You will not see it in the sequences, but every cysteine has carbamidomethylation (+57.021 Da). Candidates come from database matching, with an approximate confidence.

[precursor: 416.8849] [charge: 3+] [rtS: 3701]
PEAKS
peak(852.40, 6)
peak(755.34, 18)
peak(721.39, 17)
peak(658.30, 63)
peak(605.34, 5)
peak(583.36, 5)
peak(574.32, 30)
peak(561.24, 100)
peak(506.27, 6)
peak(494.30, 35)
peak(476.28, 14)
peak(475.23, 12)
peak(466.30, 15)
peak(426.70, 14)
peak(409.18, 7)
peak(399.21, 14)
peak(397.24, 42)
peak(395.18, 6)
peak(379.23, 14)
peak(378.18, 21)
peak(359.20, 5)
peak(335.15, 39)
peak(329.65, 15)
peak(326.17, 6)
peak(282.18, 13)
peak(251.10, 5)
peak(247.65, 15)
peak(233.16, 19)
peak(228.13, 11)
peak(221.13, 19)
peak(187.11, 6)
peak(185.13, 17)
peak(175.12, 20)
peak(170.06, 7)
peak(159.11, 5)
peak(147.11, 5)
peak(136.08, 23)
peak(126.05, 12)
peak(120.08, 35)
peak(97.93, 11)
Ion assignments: 175.12 -> y_1, 335.15 -> y_2, 561.24 -> y_4, 658.30 -> y_5, 329.65 -> y_5 2+, 755.34 -> y_6, 378.18 -> y_6 2+, 852.40 -> y_7, 426.70 -> y_7 2+, 475.23 -> y_8 2+, 187.11 -> b_2, 397.24 -> b_4, 494.30 -> b_5, 282.18 -> b_3-H2O, 379.23 -> b_4-H2O, 476.28 -> b_5-H2O, 159.11 -> a_2, 466.30 -> a_5
Proposed sequence: VSLPPPPPECR
Certainty: 0.99
Mods: only the fixed ones
Molecular formula: C55H89N15O16S
Calculated monoisotopic mass: 1247.6332 Da
Matched intensity: 61%
Precursor neutral mass: 1247.633 Da

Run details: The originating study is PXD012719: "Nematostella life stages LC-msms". The analysed material came from Nematostella vectensis. The digestion used trypsin. Precursors were fragmented using HCD; instrument: Q Exactive.